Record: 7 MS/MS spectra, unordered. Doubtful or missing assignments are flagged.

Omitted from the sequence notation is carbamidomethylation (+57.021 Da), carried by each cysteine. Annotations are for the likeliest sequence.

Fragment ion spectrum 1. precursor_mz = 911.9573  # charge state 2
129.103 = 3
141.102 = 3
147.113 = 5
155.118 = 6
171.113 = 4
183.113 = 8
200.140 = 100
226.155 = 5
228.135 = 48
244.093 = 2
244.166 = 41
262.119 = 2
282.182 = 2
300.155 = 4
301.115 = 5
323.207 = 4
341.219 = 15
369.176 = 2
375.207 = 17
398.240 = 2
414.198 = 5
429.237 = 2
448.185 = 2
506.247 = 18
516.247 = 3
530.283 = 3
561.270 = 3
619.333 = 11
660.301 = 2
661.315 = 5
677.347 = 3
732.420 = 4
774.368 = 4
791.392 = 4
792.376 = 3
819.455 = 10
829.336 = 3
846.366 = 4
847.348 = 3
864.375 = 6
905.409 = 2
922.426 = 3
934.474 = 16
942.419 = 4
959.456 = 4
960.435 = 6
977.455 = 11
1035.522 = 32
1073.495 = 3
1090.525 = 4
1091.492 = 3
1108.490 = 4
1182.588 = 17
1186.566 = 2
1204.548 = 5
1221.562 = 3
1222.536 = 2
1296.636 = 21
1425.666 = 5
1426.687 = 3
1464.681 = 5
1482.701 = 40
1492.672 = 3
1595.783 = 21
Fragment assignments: y1-H2O at 129.103, y1 at 147.113, int LG at 171.113, a2 at 200.140, y2-H2O at 226.155, b2 at 228.135, int EN at 244.093, y2 at 244.166, int NF at 262.119, int LGE at 300.155, int GEN at 301.115, b3-H2O at 323.207, b3 at 341.219, y3 at 375.207, b4 at 398.240, int LGEN at 414.198, int DSLI at 429.237, int GENF at 448.185, y4 at 506.247, y5 at 619.333, y6 at 732.420, y7 at 819.455, y8 at 934.474, y9 at 1035.522, b10-H2O at 1073.495, b10 at 1091.492, y10 at 1182.588, b11-H2O at 1186.566, y11 at 1296.636, y12 at 1425.666, y13-H2O at 1464.681, y13 at 1482.701, y14 at 1595.783
Suggested sequence: NILGENFTDSLIMMPK (0.99)
Calculated monoisotopic mass: 1821.9005 Da
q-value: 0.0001
Neutral mass: 1821.900 Da

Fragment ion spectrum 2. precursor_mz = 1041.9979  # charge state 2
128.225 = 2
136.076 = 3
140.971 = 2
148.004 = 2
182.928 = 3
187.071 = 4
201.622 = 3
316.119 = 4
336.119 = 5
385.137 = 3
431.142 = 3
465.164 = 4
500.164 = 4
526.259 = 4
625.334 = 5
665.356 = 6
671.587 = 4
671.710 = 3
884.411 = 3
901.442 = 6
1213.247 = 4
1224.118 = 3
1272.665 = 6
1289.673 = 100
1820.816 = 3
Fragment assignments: Y immonium at 136.076, int GE at 187.071, b3 at 336.119, int DGEE at 431.142, b4 at 465.164, int PISNN at 526.259, int PISNNV at 625.334, y5 at 665.356, y11-NH3 at 1272.665, y11 at 1289.673
Suggested sequence: YDGEESIPISNNVFEIEK (0.60) / anything else (0.40)
Neutral mass: 2081.981 Da

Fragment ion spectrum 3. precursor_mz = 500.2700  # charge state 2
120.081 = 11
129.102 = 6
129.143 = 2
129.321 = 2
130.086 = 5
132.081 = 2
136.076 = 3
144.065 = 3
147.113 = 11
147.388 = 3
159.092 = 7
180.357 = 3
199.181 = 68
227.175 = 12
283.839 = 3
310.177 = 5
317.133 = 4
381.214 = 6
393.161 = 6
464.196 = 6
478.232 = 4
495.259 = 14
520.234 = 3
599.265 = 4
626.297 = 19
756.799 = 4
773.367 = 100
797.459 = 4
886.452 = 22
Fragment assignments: F immonium at 120.081, y1-H2O at 129.102, y1-NH3 at 130.086, Y immonium at 136.076, y1 at 147.113, a2 at 199.181, b2 at 227.175, y2 at 310.177, y3 at 381.214, int FMN at 393.161, int FMNA at 464.196, y4-NH3 at 478.232, y4 at 495.259, y5 at 626.297, y6 at 773.367, y7 at 886.452
Suggested sequence: IIFMNAYK (0.99)
Calculated monoisotopic mass: 998.5259 Da
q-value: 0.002
Neutral mass: 998.525 Da

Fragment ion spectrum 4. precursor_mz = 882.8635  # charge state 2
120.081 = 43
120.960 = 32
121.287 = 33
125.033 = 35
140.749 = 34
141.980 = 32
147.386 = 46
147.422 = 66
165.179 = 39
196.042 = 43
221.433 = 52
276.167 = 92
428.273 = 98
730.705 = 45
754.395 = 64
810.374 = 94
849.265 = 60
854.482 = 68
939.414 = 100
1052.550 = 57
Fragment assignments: F immonium at 120.081, y2 at 276.167, y7 at 810.374, y8 at 939.414
Suggested sequence: EMGFDM(ox)VEFNASDTR (0.55) / EM(ox)GFDMVEFNASDTR (0.05) / anything else (0.40)
Neutral mass: 1763.712 Da

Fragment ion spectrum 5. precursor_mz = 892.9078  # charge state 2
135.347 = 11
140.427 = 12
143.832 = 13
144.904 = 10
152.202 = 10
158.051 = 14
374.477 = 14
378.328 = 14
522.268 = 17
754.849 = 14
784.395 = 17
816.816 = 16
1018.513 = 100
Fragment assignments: y4 at 522.268, y6 at 784.395, y8 at 1018.513
Suggested sequence: FTQDM(ox)QPHYVYSPR (0.60) / anything else (0.40)
Neutral mass: 1783.801 Da

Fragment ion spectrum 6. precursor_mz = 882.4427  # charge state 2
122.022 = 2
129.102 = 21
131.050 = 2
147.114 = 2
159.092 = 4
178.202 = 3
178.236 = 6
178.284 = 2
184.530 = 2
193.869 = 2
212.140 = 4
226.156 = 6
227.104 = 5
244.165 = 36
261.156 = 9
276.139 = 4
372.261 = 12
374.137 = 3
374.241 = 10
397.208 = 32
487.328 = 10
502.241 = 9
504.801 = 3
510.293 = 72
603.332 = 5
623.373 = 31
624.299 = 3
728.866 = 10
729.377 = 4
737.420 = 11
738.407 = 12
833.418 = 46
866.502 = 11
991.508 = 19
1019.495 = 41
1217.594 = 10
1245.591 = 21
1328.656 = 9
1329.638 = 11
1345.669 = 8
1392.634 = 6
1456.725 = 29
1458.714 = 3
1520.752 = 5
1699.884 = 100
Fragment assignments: y1-H2O at 129.102, y1 at 147.114, W immonium at 159.092, y2-H2O at 226.156, y2 at 244.165, y3 at 372.261, int PEM(ox) at 374.137, b5 at 603.332, b7 at 833.418, a8 at 991.508, b8 at 1019.495, a10 at 1217.594, b10 at 1245.591, b11 at 1392.634, b12-CH4SO at 1456.725
Suggested sequence: RVAFETEWPEM(ox)KPK (0.99)
Calculated monoisotopic mass: 1762.8712 Da
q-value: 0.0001
Organism: Trichoplusia ni
Neutral mass: 1762.871 Da

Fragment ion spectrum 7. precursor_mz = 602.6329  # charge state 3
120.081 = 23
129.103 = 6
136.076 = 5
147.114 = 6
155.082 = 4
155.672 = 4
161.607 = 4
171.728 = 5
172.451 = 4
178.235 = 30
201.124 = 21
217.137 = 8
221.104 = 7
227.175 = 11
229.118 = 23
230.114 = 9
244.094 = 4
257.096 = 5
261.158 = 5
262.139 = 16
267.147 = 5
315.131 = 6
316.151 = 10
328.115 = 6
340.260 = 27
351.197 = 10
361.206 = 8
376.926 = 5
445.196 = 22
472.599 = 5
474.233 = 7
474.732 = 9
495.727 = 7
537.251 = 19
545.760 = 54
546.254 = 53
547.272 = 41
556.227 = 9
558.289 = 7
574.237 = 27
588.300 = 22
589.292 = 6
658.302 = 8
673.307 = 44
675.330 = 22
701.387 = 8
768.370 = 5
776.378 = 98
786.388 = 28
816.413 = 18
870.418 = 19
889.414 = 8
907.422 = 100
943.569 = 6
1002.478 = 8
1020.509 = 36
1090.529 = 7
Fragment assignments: y1-H2O at 129.103, y1 at 147.114, a2 at 201.124, int II at 227.175, b2 at 229.118, int TQ at 230.114, y2 at 262.139, int QGE at 315.131, int SEV at 316.151, y3 at 361.206, b4 at 445.196, y5 at 547.272, b5-H2O at 556.227, y10-H2O^2 at 558.289, b5 at 574.237, y6-NH3 at 658.302, b6 at 673.307, y6 at 675.330, b7-H2O at 768.370, y7 at 776.378, b7 at 786.388, y8-H2O at 889.414, y8 at 907.422, y9-H2O at 1002.478, y9 at 1020.509
Suggested sequence: VEESEVIIMTQGEVDK (0.99)
Calculated monoisotopic mass: 1804.8764 Da
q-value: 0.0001
Organism: Trichoplusia ni
Neutral mass: 1804.877 Da

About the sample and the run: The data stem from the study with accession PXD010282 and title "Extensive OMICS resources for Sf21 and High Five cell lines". The study covers Spodoptera frugiperda and Trichoplusia ni. Digestion: trypsin. The software merged each recognised isotope cluster into one peak at charge 1.